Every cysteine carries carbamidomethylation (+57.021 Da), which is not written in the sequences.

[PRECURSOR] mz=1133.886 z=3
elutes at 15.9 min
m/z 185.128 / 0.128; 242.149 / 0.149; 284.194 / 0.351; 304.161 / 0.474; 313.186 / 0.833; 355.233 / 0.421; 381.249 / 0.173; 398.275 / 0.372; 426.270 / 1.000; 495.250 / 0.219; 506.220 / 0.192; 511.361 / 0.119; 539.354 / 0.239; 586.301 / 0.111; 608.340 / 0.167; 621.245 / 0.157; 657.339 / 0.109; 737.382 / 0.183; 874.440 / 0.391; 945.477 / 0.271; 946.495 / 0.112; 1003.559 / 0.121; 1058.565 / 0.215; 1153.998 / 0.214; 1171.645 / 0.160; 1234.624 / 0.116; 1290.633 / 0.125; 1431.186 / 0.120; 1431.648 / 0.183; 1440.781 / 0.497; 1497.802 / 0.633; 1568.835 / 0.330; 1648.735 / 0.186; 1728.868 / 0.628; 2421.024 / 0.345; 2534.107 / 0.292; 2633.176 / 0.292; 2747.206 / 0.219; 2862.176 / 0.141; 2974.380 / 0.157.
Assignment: ALQLILDVLNPETSEDENDRVVVTDDSDER
Estimated probability: 90%
Mods: none
Matched intensity: 47%
Order not fixed by the main ion series: A1-L2, L6-D7, P11-D16, E17-D19, R20-D25, S27-D28, E29-R30
What each peak is:
| m/z | ion |
|---|---|
| 304.161 | y2 |
| 506.220 | y4 |
| 621.245 | y5 |
| 1290.633 | y11 |
| 1648.735 | y14 |
| 1153.998 | y20(2+) |
| 2421.024 | y21 |
| 2534.107 | y22 |
| 2633.176 | y23 |
| 2974.380 | y26 |
| 185.128 | b2 |
| 313.186 | b3 |
| 426.270 | b4 |
| 539.354 | b5 |
| 398.275 | a4 |
| 511.361 | a5 |
| 242.149 | int LQ |
Likely interfering peptide: GLIAAICAGPTALLAHEIGFGSK/2 at m/z 1134.11, with b3 284.194, b4 355.233, y6 608.340, y7 737.382, y8 874.440, y9 945.477, y10 1058.565, y11 1171.645, y14 1440.781, y15 1497.802, y16 1568.835, y17 1728.868

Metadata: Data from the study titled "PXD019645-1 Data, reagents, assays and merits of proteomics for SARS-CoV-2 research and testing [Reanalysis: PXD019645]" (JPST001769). The proteins underwent trypsin digestion. Instrument for these spectra: Orbitrap Fusion Lumos.